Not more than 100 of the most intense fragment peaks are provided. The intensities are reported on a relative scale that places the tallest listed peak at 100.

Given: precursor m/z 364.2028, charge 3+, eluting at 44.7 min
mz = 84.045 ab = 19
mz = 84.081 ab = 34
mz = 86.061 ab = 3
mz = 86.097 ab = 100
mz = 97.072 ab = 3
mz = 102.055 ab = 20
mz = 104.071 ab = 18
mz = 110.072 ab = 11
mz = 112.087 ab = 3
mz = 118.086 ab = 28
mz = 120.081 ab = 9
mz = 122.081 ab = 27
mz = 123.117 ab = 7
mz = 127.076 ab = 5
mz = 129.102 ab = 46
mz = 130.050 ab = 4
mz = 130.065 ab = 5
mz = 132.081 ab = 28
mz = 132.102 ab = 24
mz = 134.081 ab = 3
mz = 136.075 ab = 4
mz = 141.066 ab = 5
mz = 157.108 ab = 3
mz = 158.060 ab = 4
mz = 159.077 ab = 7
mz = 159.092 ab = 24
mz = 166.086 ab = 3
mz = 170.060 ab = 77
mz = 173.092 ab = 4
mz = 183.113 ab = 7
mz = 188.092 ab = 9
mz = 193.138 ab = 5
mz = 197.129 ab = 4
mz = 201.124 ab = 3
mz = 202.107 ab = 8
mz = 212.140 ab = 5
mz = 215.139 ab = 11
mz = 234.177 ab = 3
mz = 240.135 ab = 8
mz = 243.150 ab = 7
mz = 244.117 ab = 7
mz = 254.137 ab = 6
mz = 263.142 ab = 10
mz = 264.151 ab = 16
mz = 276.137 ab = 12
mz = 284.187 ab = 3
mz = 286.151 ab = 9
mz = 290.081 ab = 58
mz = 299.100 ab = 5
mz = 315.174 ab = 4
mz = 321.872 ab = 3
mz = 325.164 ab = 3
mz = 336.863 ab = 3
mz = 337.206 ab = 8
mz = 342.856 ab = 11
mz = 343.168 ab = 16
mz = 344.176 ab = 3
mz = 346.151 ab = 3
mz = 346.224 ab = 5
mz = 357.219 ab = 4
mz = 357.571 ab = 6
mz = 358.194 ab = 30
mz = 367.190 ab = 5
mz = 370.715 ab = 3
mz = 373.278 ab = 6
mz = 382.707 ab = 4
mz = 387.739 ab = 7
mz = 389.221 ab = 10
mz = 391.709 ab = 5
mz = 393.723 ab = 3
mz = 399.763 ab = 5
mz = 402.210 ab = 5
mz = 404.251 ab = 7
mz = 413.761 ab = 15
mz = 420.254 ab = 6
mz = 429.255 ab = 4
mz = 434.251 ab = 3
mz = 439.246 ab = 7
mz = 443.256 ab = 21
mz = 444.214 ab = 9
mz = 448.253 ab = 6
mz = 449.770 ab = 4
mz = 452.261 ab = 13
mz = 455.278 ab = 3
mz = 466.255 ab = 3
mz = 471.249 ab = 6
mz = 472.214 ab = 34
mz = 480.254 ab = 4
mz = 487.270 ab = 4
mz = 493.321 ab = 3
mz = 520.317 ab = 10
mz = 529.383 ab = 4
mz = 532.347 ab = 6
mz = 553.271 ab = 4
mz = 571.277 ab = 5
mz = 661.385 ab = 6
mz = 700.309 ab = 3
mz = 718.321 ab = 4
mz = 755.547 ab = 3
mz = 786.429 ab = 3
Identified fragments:
ion	m/z
y1	132.10
y3	373.28
y4	520.32
b2	286.15
b3	343.17
b4	472.21
b5	571.28
b6	718.32
b8(2+)	480.25
b3-H2O	325.16
b5-H2O	553.27
b6-H2O	700.31
b8-H2O(2+)	471.25
a3	315.17
precursor-H2O(3+)	358.19
internal M(+15.99)KL	389.22
Imm-E-H2O	84.05
Imm-K-NH3	84.08
Imm-L/I	86.10
Imm-E	102.06
Imm-R-NH3	112.09
Peptide: REGEVM(+15.99)KLL [very high, 99%]
Matched intensity: 32%; Cleavages seen: 6 of 8; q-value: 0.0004; From protein: Mitochondrial disaggregase (CLPB, Q9H078); Measured neutral mass: 1089.587 Da; Order not fixed by the main ion series: R1-E2, K7-L8

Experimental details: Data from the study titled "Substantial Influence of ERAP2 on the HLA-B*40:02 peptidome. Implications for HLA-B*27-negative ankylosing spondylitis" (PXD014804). The sample was prepared from Homo sapiens. The sample: strain: HMy2.C1R transfected with HLA-B*40:02; material: B lymphoblastoid cells; extract: HLA class I-bound peptides (W6/32 immunoaffinity, acid elution). The workflow contained no protease digestion step. Note that the data were acquired on Q Exactive with HCD fragmentation.